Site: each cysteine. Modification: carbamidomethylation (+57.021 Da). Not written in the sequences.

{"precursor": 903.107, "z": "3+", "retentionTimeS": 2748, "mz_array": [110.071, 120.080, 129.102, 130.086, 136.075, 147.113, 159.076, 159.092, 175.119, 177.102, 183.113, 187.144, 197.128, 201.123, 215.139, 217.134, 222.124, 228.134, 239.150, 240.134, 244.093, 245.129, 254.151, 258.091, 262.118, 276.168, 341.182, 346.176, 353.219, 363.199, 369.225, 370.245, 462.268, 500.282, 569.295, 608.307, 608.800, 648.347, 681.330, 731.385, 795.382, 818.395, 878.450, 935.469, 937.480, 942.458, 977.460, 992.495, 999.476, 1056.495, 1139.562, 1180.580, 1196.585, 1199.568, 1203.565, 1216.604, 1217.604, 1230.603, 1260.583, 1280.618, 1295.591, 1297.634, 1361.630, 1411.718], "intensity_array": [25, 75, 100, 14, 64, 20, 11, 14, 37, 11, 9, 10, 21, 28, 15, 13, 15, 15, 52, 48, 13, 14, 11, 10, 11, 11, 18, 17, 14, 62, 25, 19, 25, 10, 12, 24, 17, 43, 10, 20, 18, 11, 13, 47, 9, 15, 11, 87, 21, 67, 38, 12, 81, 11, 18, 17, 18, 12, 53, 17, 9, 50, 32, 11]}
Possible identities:
- QKISEKEFQDLTGFGGFM[+15.9949]WVSTR: 99%
Molecular formula: C122H183N31O37S
Monoisotopic mass: 2706.3112 Da
Bond coverage: 13 of 22
Neutral mass: 2706.299 Da
Order taken from the database: Q1-I3, S4-L11
Fragment ions: 120.080 b2-H2O²⁺ | 159.076 int TG | 159.092 Imm-W | 175.119 y1 | 183.113 int IS-H2O | 187.144 int LT-CO | 197.128 int LT-H2O | 201.123 int IS | 215.139 int LT | 239.150 b2-H2O | 240.134 b2-NH3 | 244.093 int QD | 262.118 int GFG | 276.168 y2 | 346.176 y3-NH3 | 353.219 b3-NH3 | 363.199 y3 | 370.245 b3 | 462.268 y4 | 569.295 b5-NH3 | 608.307 b10-H2O²⁺ | 608.800 b10-NH3²⁺ | 648.347 y5 | 731.385 y6-CH4SO | 795.382 y6 | 878.450 y7-CH4SO | 935.469 y8-CH4SO | 942.458 y7 | 992.495 y9-CH4SO | 999.476 y8 | 1056.495 y9 | 1139.562 y10-CH4SO | 1196.585 y11-CH4SO | 1203.565 y10 | 1260.583 y11 | 1297.634 y12-CH4SO | 1361.630 y12

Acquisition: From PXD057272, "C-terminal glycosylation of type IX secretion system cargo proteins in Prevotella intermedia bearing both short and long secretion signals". Species sampled: Prevotella intermedia ATCC 25611 = DSM 20706. Recorded for this sample: strain: ATCC 25611; medium: brain-heart infusion and tryptic soy broth with hemin, vitamin K and cysteine; time: 24 h growth. enzyme=trypsin. The instrument in this experiment was Orbitrap Fusion Lumos.